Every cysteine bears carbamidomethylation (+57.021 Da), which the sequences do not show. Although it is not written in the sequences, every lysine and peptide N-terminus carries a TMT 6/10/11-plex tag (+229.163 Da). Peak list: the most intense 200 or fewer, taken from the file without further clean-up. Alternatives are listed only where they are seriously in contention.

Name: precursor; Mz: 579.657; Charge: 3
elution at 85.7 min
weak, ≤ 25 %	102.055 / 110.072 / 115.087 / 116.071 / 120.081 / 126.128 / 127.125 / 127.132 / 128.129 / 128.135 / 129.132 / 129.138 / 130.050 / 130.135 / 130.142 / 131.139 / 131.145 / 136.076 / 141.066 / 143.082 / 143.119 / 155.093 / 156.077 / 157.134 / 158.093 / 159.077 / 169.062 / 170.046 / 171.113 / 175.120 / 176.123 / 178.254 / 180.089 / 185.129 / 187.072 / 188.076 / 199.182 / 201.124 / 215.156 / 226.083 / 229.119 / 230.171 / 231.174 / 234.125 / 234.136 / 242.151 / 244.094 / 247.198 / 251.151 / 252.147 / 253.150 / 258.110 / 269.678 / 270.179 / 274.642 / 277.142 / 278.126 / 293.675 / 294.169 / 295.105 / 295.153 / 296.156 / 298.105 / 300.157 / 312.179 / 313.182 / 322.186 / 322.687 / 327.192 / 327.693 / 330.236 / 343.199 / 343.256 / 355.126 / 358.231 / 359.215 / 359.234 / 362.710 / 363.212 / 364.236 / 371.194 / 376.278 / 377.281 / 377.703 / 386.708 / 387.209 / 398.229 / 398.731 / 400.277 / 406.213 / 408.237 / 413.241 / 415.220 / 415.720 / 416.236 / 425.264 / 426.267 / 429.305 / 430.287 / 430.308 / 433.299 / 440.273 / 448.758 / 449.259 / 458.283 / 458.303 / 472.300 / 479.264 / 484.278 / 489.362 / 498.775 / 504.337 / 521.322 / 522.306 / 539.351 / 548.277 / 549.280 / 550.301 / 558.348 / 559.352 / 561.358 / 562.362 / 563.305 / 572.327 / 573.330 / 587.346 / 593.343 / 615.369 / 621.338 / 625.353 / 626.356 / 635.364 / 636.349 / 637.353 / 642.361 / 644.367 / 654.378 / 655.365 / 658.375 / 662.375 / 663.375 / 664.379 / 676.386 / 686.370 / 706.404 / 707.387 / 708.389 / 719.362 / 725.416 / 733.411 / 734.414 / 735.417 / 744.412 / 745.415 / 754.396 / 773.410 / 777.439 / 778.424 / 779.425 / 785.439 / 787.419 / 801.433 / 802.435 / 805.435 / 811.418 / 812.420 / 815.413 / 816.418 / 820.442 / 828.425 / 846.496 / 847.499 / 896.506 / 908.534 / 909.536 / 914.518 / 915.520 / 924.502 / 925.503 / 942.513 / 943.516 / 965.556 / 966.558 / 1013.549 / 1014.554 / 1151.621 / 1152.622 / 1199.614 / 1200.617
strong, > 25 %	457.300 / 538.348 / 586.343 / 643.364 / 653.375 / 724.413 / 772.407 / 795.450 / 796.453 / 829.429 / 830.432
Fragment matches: 175.120: y1+; 312.179: y2+; 425.264: y3+; 538.348: y4+; 269.678: y4++; 653.375: y5+; 327.192: y5++; 724.413: y6+; 362.710: y6++; 795.450: y7+; 398.229: y7++; 908.534: y8+; 965.556: y9+; 1151.621: y11+; 358.231: b1+; 457.300: b2+; 586.343: b3+; 643.364: b4+; 772.407: b5+; 829.429: b6+; 942.513: b7+; 1013.549: b8+; 1199.614: b10+; 158.093: y1-NH3+; 294.169: y2-H2O+; 295.153: y2-NH3+; 408.237: y3-NH3+; 521.322: y4-NH3+; 635.364: y5-H2O+; 636.349: y5-NH3+; 706.404: y6-H2O+; 707.387: y6-NH3+; 777.439: y7-H2O+; 778.424: y7-NH3+; 440.273: b2-NH3+; 625.353: b4-H2O+; 754.396: b5-H2O+; 811.418: b6-H2O+; 924.502: b7-H2O+; 330.236: a1+; 429.305: a2+; 558.348: a3+; 615.369: a4+; 744.412: a5+; 801.433: a6+; 914.518: a7+; 115.087: internal AA-CO; 143.082: internal AA; 143.119: internal GL-CO; 157.134: internal LA-CO; 159.077: internal EG-CO; 169.062: internal EG-H2O; 171.113: internal GL; 185.129: internal LA; 187.072: internal EG; 201.124: internal VE-CO; 226.083: internal GEG-H2O; 229.119: internal VE; 242.151: internal GLA; 244.094: internal GEG; 251.151: internal LH; 258.110: internal AAD; 300.157: internal EGL; 364.236: internal LLH; 371.194: internal EGLA; 413.241: internal ADLL; 479.264: internal DLLH; 102.055: immonium E; 110.072: immonium H; 230.171: intact tag; 126.128: reporter ion; 127.125: reporter ion; 127.132: reporter ion; 128.129: reporter ion; 128.135: reporter ion; 129.132: reporter ion; 129.138: reporter ion; 130.135: reporter ion; 130.142: reporter ion; 131.139: reporter ion; 131.145: reporter ion; 176.123: y1+ isotope; 188.076: internal EG isotope; 231.174: intact tag isotope; 270.179: y4++ isotope; 296.156: y2-NH3+ isotope; 313.182: y2+ isotope; 327.693: y5++ isotope; 359.234: b1+ isotope; 363.212: y6++ isotope; 398.731: y7++ isotope; 426.267: y3+ isotope; 430.308: a2+ isotope; 458.303: b2+ isotope; 539.351: y4+ isotope; 559.352: a3+ isotope; 587.346: b3+ isotope; 626.356: b4-H2O+ isotope; 637.353: y5-NH3+ isotope; 644.367: b4+ isotope; 654.378: y5+ isotope; 708.389: y6-NH3+ isotope; 725.416: y6+ isotope; 745.415: a5+ isotope; 773.410: b5+ isotope; 779.425: y7-NH3+ isotope; 796.453: y7+ isotope; 802.435: a6+ isotope; 812.420: b6-H2O+ isotope; 830.432: b6+ isotope; 909.536: y8+ isotope; 915.520: a7+ isotope; 925.503: b7-H2O+ isotope; 943.516: b7+ isotope; 966.558: y9+ isotope; 1014.554: b8+ isotope; 1152.622: y11+ isotope; 1200.617: b10+ isotope
Best candidate: QVEGEGLAADLLHR 0.99
Chemical formula: C72[13C]4H126N21[15N]O24
Calculated monoisotopic mass: 1735.9420 Da
Cleavages seen: 13 of 13
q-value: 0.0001
Organism: Desulfitobacterium hafniense
Measured neutral mass: 1735.949 Da
Order not fixed by the main ion series: none

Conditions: Derived from Desulfitobacterium hafniense DCB-2. Conditions of this sample: strain: DCB-2; material: cells; extract: OFF-Gel peptide fraction; fraction: 01. The proteins were cleaved with trypsin. Spectra were recorded on Orbitrap Fusion Lumos using HCD fragmentation.